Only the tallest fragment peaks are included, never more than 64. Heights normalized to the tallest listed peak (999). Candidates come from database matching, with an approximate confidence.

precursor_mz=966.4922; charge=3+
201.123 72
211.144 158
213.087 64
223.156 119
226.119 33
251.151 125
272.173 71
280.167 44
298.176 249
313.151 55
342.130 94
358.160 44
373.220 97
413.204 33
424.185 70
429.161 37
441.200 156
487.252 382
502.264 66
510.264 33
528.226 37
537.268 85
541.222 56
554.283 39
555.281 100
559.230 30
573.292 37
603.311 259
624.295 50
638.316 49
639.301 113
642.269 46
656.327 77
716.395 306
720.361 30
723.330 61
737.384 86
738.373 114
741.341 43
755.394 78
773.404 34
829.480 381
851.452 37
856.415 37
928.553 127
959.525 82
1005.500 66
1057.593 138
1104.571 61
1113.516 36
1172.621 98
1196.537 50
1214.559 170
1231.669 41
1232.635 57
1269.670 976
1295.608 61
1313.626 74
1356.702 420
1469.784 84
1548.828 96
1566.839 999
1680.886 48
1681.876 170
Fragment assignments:
272.173: y2 +PR
373.220: y3 +T
502.264: y4 +E
603.311: y5 +T
716.395: y6 +I
829.480: y7 +I
928.553: y8 +V
1057.593: y9 +E
1172.621: y10 +D
1269.670: y11 +P
1356.702: y12 +S
1469.784: y13 +L
1566.839: y14 +P
573.292: b6
773.404: b8 +TV
1548.828: y14-H2O
555.281: b6-H2O
656.327: b7-H2O
755.394: b8-H2O
1113.516: b11-H2O
1214.559: b12-H2O
1313.626: b13-H2O
201.123: internal TV
211.144: internal PL
213.087: internal PD
280.167: internal TVP-H2O
298.176: internal TVP
342.130: internal PDE
413.204: internal LSPD
429.161: internal SPDE
441.200: internal PDEV
554.283: internal PDEVI
639.301: internal PLSPDE
Interpretation: EGTATITVNDETVPLSPDEVIITETPR - firm, 99%
Elemental formula: C124H205N31O48; Monoisotopic mass: 2896.4553 Da; Matched intensity: 72%; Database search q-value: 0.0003; Organism: Streptomyces rimosus

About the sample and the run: This sample is of Streptomyces rimosus subsp. rimosus origin. The sample: material: cells. Cleavage enzyme: trypsin. The instrument used was Q Exactive HF. Processing: isotope clusters collapsed and converted to charge 1; other peaks left as measured.